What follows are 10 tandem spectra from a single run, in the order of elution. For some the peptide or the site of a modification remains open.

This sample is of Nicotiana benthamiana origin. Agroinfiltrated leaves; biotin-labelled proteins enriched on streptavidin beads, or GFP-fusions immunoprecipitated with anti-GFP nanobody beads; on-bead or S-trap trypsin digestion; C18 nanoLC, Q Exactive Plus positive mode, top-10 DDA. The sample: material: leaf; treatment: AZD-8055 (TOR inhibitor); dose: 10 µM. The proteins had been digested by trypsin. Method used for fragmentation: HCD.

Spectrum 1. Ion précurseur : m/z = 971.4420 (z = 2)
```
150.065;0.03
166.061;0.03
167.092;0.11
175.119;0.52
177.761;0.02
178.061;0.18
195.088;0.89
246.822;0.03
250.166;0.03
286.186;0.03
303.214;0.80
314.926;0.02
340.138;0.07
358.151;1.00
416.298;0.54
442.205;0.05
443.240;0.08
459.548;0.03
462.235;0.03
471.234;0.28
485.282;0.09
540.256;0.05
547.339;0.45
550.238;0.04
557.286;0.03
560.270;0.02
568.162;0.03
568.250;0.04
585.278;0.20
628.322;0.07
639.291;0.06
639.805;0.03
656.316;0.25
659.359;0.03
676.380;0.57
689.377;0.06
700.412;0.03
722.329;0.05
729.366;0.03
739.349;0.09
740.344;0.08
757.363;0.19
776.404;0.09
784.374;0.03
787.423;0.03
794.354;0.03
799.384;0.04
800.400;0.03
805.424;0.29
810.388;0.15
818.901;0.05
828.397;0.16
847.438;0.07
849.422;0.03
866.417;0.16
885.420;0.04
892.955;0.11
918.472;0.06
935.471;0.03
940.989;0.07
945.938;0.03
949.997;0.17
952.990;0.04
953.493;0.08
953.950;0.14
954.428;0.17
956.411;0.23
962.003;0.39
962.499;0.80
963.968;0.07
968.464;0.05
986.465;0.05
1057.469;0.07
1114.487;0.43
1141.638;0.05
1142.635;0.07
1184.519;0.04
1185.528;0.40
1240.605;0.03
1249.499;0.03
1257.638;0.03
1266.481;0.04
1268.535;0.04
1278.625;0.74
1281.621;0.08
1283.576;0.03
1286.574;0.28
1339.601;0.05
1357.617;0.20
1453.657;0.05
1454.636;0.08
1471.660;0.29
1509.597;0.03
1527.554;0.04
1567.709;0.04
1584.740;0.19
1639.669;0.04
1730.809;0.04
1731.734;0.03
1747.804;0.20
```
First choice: GHYLNATAGTC[+47.9847]EEMIKR
How sure: 90%
Modified residues: trioxidation on C11
Protein: Ribulose bisphosphate carboxylase large chain (rbcL, Q3C1J4)
Labelled peaks:
ion	m/z
y1	175.119
y2	303.214
y3	416.298
y4	547.339
y5	676.380
y6	805.424
y7	956.411
y8	1057.469
y9	1114.487
y10	1185.528
y11	1286.574
y12	1357.617
y13	1471.660
y14	1584.740
y15	1747.804
b2	195.088
b3	358.151
b4	471.234
b5	585.278
b6	656.316
b7	757.363
b8	828.397
b9	885.420
b10	986.465
b15	1639.669
y2-NH3	286.186
y5-NH3	659.359
y6-H2O	787.423
y12-H2O	1339.601
y13-H2O	1453.657
y13-NH3	1454.636
y14-NH3	1567.709
b3-H2O	340.138
b5-NH3	568.250
b6-NH3	639.291
b7-H2O	739.349
b7-NH3	740.344
b8-H2O	810.388
b10-H2O	968.464
a2	167.092
a4	443.240
a5	557.286
a6	628.322
a7	729.366
a8	800.400
YLNA internal	462.235

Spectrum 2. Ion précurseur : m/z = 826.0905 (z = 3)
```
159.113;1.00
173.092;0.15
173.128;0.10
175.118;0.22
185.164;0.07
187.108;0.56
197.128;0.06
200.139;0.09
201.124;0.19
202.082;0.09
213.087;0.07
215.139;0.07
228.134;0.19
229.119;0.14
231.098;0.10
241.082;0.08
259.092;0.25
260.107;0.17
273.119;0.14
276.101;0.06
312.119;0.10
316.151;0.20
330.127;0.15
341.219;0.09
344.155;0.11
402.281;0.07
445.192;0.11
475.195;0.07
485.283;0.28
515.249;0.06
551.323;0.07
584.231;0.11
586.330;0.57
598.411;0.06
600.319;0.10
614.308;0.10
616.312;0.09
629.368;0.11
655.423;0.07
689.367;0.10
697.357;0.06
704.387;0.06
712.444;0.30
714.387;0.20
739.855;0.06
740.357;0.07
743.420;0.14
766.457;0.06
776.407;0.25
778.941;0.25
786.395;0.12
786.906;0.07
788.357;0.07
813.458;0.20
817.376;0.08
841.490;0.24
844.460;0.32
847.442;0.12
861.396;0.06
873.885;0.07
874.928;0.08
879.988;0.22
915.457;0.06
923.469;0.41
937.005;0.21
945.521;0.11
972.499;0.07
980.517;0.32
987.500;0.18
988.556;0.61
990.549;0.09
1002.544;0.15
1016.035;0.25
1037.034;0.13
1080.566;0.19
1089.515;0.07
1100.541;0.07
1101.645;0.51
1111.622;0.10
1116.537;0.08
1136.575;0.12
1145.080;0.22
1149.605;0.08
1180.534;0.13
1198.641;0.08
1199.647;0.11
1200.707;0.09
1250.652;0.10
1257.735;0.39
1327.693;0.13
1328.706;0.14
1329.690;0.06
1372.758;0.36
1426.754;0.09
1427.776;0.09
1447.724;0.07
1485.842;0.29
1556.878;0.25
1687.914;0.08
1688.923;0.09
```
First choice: SVEEASNAMALDGVIFEGGPVKVR at M+1
How sure: 99%
Modified residues: none
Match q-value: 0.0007
Labelled peaks:
ion	m/z
y1	175.118
y3	402.281
y5	598.411
y6	655.423
y7	712.444
y8	841.490
y9	988.556
y10	1101.645
y10^2	551.323
y11	1200.707
y12	1257.735
y12^2	629.368
y13	1372.758
y14	1485.842
y14^2	743.420
y15	1556.878
y15^2	778.941
y16	1687.914
y16^2	844.460
y17^2	879.988
y18^2	937.005
y19^2	980.517
y20^2	1016.035
y21^2	1080.566
y22^2	1145.080
b2	187.108
b3	316.151
b4	445.192
y22-NH3^2	1136.575
a2	159.113
PV internal	197.128
VE-CO internal	201.124
SN internal	202.082
VE internal	229.119
EE-CO internal	231.098
EE-H2O internal	241.082
EE internal	259.092
ASN internal	273.119
EEA-H2O internal	312.119
EEA internal	330.127
ASNA internal	344.155
y16 M+1	1688.923

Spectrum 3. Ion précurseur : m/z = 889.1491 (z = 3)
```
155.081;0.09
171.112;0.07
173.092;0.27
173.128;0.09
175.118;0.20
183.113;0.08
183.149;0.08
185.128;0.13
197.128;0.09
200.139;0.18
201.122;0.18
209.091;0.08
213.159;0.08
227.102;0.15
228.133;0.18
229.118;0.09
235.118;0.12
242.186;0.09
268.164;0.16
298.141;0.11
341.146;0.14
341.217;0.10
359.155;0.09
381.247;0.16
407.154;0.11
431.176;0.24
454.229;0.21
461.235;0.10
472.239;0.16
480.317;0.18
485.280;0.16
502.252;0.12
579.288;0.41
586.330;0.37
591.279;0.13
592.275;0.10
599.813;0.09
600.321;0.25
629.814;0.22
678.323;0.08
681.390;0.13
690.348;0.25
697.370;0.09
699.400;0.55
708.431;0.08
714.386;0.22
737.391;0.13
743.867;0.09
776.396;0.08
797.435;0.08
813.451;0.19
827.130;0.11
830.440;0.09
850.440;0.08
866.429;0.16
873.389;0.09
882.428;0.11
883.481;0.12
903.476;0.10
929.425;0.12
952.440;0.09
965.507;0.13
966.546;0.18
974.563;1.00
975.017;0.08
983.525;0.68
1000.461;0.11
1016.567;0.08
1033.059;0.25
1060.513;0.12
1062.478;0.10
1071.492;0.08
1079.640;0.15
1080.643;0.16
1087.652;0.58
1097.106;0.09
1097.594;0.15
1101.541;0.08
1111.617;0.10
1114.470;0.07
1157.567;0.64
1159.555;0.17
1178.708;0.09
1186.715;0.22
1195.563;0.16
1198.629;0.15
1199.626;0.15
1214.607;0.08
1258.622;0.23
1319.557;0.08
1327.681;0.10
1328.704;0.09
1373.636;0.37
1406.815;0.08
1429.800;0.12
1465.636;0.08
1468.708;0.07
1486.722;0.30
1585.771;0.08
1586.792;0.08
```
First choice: ADATLKVPGLLVIDTPGHESFTNLR at M+1
How sure: 99%
Modified residues: none
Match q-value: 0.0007
Labelled peaks:
ion	m/z
y1	175.118
y6	737.391
y7	866.429
y8^2	502.252
y9	1060.513
y10	1157.567
y10^2	579.288
y11	1258.622
y11^2	629.814
y12	1373.636
y13	1486.722
y13^2	743.867
y14	1585.771
y18^2	983.525
y19^2	1033.059
y20^2	1097.106
b4	359.155
b5	472.239
b7	699.400
b10	966.546
b11	1079.640
b12	1178.708
b14	1406.815
y4-H2O	485.280
y12-H2O^2	678.323
y13-H2O	1468.708
y18-NH3^2	975.017
b4-H2O	341.146
b5-H2O	454.229
b7-H2O	681.390
PGL internal	268.164
PGLL internal	381.247
PGLLV internal	480.317
b11 M+1	1080.643

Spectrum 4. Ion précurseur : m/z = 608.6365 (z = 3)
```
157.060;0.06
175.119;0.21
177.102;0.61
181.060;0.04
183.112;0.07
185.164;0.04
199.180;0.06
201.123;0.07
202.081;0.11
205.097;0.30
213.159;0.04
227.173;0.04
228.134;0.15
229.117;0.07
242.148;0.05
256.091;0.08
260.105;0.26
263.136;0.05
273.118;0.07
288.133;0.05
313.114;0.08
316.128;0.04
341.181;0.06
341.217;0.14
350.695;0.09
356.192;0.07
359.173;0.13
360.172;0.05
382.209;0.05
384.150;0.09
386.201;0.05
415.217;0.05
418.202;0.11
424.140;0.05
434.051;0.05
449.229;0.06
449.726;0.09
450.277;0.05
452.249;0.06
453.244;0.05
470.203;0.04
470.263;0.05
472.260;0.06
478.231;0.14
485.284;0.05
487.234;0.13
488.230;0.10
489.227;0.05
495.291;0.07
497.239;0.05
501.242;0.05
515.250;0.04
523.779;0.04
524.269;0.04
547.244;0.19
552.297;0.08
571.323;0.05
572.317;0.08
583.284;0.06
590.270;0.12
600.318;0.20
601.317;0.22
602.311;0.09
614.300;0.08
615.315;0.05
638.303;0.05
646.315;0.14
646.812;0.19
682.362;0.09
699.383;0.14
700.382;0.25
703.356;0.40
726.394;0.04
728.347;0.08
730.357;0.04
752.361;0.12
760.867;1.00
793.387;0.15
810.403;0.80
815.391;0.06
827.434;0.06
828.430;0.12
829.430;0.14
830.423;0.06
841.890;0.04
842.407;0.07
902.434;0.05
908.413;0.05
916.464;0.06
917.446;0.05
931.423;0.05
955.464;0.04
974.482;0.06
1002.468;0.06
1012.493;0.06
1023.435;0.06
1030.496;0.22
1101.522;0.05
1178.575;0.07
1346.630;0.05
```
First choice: GFVDLLRDDFVEQDR
How sure: 99%
Modified residues: none
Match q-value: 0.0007
Labelled peaks:
ion	m/z
y1	175.119
y3	418.202
y4	547.244
y5	646.315
y6	793.387
y7	908.413
y8	1023.435
y9^2	590.270
y10^2	646.812
y11^2	703.356
y12^2	760.867
y13^2	810.403
b2	205.097
b10	1178.575
y2-NH3	273.118
y10-NH3^2	638.303
y12-NH3^2	752.361
a2	177.102
LL-CO internal	199.180
DL-CO internal	201.123
LL internal	227.173
DL internal	229.117

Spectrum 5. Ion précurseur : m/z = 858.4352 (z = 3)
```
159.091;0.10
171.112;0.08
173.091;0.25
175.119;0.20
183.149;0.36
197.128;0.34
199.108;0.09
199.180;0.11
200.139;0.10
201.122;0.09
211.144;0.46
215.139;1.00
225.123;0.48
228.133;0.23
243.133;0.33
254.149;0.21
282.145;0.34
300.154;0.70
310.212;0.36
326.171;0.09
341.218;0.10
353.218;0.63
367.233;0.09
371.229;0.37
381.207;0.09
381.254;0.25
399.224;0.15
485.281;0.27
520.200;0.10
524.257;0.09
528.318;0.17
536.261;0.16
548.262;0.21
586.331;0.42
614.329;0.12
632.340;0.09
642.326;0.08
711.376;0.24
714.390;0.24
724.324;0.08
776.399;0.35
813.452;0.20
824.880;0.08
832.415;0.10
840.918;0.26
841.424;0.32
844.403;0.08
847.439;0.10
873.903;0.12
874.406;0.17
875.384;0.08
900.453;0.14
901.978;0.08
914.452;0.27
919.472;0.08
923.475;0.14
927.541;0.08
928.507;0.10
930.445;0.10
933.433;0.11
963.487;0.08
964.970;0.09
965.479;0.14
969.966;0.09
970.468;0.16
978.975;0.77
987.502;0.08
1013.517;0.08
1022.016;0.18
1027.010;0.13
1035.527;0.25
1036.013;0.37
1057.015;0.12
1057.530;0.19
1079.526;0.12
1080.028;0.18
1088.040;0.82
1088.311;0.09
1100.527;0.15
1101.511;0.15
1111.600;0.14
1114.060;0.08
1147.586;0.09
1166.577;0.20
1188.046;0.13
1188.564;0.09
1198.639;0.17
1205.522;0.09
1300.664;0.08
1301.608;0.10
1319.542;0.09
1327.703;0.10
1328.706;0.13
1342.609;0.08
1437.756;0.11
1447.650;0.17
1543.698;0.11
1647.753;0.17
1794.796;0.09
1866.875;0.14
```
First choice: EIGVPLVAFSLKDNSQHNEFEIS
How sure: 90%
Modified residues: none
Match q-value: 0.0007
Labelled peaks:
ion	m/z
y7	875.384
y11	1319.542
y12	1447.650
y12^2	724.324
y14	1647.753
y16^2	933.433
y19^2	1088.040
b2	243.133
b3	300.154
b4	399.224
y2-H2O	201.122
y13-NH3	1543.698
y19-NH3^2	1079.526
b2-H2O	225.123
b3-H2O	282.145
b4-H2O	381.207
a2	215.139
a4	371.229
GVP internal	254.149
VPL internal	310.212
IGVP internal	367.233
NEFE internal	520.200
PLVAF internal	528.318
y19-NH3^2 M+1	1080.028

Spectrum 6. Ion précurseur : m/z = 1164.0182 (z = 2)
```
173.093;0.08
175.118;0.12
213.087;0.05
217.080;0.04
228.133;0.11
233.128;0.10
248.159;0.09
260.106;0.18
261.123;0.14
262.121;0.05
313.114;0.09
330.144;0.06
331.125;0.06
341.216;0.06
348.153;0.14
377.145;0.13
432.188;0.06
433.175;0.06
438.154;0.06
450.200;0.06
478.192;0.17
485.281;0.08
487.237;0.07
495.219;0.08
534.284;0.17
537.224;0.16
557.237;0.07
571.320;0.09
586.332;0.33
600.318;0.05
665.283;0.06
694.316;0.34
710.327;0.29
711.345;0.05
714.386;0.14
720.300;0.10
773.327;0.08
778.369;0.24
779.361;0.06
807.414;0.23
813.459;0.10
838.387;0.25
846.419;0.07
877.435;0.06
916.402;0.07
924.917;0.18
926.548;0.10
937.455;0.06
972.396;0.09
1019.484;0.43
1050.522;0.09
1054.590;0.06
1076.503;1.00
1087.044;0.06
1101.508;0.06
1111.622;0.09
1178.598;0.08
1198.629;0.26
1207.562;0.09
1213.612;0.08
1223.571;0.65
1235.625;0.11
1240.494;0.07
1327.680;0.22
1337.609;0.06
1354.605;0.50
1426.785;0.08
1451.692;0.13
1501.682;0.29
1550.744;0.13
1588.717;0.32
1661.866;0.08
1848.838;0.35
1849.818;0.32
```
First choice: FGGDTPYSFMFGPDIC[+57.0215]GTQTK at M+1
How sure: 99%
Modified residues: carbamidomethylation on C16
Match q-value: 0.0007
Labelled peaks:
ion	m/z
y2	248.159
y5	534.284
y6	694.316
y7	807.414
y9	1019.484
y10	1076.503
y11	1223.571
y12	1354.605
y13	1501.682
y14	1588.717
y16	1848.838
y16^2	924.917
b3	262.121
b4	377.145
b5	478.192
b9	972.396
y12-NH3	1337.609
y16-NH3^2	916.402
b6-H2O	557.237
b7-H2O	720.300
a5	450.200
PD internal	213.087
DT internal	217.080
PY-CO internal	233.128
PY internal	261.123
PYS-H2O internal	330.144
GGDT internal	331.125
PYS internal	348.153
IC[+57.0215]GT internal	432.188
PYSFMF internal	773.327

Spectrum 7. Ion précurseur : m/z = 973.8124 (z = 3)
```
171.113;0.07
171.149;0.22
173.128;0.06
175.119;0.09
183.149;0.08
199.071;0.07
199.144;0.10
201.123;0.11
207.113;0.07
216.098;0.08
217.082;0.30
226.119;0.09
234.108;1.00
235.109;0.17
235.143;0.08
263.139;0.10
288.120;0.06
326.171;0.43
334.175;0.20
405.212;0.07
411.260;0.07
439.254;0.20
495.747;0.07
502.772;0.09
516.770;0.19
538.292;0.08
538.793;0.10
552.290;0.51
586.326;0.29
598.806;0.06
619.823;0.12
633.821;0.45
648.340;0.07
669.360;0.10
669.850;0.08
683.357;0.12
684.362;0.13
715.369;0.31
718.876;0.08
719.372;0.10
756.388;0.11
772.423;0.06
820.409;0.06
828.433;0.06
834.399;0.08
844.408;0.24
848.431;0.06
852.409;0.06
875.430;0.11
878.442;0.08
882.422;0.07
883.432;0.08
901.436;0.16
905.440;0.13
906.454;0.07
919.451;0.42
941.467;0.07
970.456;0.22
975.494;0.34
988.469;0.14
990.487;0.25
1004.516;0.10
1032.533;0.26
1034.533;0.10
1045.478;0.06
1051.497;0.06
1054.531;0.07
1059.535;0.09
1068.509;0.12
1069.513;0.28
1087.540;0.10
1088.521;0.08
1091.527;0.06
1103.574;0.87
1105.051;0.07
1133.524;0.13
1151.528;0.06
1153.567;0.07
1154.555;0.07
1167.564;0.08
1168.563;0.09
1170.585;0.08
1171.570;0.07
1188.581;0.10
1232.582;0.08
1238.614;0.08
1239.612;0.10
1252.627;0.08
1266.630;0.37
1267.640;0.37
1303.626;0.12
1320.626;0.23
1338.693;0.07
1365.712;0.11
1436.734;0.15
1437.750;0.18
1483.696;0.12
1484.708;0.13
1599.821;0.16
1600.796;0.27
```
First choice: VVGEKDQYIAYVAYPLDLFEEGSVTN
How sure: 90%
Modified residues: none
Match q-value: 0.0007
Labelled peaks:
ion	m/z
y2	234.108
y12	1320.626
y13	1483.696
b2	199.144
b7	756.388
b8	919.451
b9	1032.533
b9^2	516.770
b10	1103.574
b10^2	552.290
b11	1266.630
b11^2	633.821
b12	1365.712
b12^2	683.357
b13	1436.734
b13^2	718.876
b14	1599.821
y2-H2O	216.098
y2-NH3	217.082
b8-H2O	901.436
a2	171.149
VA internal	171.113
VT-CO internal	173.128
VT internal	201.123
AY-CO internal	207.113
AY internal	235.109
YV-CO internal	235.143
YV internal	263.139
PLD internal	326.171
AYV internal	334.175
QYI internal	405.212
PLDL internal	439.254
PLDLF internal	586.326
PLDLFE internal	715.369
b13^2 M+1	719.372
b11 M+1	1267.640
y13 M+1	1484.708

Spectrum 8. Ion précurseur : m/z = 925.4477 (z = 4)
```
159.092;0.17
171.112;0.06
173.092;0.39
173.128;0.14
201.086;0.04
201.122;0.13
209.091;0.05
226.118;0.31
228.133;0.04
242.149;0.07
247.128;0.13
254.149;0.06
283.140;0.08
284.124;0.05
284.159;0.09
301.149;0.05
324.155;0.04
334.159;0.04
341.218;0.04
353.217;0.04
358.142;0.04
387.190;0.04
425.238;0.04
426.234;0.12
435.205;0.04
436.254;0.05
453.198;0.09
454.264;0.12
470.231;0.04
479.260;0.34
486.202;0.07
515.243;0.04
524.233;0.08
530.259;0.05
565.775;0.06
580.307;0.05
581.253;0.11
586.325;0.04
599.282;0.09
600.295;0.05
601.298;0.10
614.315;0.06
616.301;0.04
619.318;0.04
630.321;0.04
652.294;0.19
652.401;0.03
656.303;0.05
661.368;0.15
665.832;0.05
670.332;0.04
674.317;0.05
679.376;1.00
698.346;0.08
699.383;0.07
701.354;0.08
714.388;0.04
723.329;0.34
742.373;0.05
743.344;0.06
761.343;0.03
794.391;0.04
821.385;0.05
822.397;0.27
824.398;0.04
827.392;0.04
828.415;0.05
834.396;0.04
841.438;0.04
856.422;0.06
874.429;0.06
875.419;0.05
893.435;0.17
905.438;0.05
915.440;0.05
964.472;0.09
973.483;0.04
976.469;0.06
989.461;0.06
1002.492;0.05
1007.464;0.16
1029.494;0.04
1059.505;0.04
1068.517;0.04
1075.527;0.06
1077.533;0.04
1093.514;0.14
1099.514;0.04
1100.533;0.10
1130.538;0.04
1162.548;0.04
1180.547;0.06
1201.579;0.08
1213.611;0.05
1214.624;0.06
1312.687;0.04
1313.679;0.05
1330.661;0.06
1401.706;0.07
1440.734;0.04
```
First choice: VTPQPGVPPEEAGAAVAAESSTGTWTTVWTDGLTSLD
How sure: 90%
Modified residues: none
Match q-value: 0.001
Labelled peaks:
ion	m/z
y2	247.128
y3	334.159
y4	435.205
y8	821.385
y9	1007.464
y35^4	875.419
b2	201.122
b4	426.234
b6	580.307
b7	679.376
b14	1330.661
b15	1401.706
y9-H2O	989.461
b7-H2O	661.368
a2	173.128
AAV internal	242.149
PGV internal	254.149
QPG internal	283.140
PPE internal	324.155
PPEE internal	453.198
PQPGV internal	479.260
PPEEA internal	524.233
PPEEAG internal	581.253
W immonium	159.092

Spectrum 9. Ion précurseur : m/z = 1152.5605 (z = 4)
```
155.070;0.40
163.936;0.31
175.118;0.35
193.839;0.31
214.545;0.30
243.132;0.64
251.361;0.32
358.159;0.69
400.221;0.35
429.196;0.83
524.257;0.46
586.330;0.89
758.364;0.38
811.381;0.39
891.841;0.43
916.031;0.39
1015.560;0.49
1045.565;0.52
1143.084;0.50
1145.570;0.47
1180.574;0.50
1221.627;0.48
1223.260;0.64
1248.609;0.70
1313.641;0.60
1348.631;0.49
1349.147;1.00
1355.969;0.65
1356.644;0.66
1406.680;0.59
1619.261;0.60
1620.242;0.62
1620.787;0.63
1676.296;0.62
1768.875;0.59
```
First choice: IEDAIESAIQWLDANQLAESDEFEDKMKELESIC[+57.0215]NPIIAK at M+1
How sure: 75%
Runners-up: IEDAIESAIQWLDAN[+0.9840]QLAESDEFEDKMKELESIC[+57.0215]NPIIAK (5%)
Protein: HSP70 (HSP70, A0A1W5XFS7)
Labelled peaks (best match):
ion	m/z
y9	1015.560
y21^2	1248.609
y23^2	1348.631
y28^2	1619.261
y30^2	1768.875
b2	243.132
b3	358.159
b4	429.196
b7	758.364
b35^3	1355.969
b8-H2O	811.381
SAIQ internal	400.221

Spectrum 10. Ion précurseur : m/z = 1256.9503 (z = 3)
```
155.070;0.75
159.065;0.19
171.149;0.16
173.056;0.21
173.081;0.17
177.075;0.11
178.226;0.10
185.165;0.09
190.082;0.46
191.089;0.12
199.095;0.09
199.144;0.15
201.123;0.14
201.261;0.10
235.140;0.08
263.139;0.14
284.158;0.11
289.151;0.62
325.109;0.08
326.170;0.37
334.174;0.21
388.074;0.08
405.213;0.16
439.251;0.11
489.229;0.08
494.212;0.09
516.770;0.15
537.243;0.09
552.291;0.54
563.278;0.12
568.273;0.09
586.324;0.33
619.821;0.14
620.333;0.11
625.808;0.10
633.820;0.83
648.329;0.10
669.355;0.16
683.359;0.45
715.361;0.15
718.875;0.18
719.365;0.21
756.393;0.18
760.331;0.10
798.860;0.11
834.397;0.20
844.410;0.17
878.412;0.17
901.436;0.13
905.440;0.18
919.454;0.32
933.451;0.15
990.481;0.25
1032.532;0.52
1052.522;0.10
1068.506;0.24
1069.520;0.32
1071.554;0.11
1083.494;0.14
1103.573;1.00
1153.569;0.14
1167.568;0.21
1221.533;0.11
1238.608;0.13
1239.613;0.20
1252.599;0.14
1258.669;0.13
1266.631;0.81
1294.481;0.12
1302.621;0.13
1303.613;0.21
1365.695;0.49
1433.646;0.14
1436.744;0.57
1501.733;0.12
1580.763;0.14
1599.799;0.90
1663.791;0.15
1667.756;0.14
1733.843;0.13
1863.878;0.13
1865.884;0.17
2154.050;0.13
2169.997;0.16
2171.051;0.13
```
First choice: VVGEKDQYIAYVAYPLDLFEEGSVTNMFTSIVGN
How sure: 90%
Modified residues: none
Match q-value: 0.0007
Labelled peaks:
ion	m/z
y2	190.082
y3	289.151
b2	199.144
b7	756.393
b8	919.454
b9	1032.532
b9^2	516.770
b10	1103.573
b10^2	552.291
b11	1266.631
b11^2	633.820
b12	1365.695
b12^2	683.359
b13	1436.744
b13^2	718.875
b14	1599.799
y2-NH3	173.056
y7-H2O	719.365
y12-NH3	1252.599
b8-H2O	901.436
a2	171.149
VT internal	201.123
YV internal	263.139
PLD internal	326.170
AYV internal	334.174
QYI internal	405.213
PLDL internal	439.251
PLDLF internal	586.324
PLDLFE internal	715.361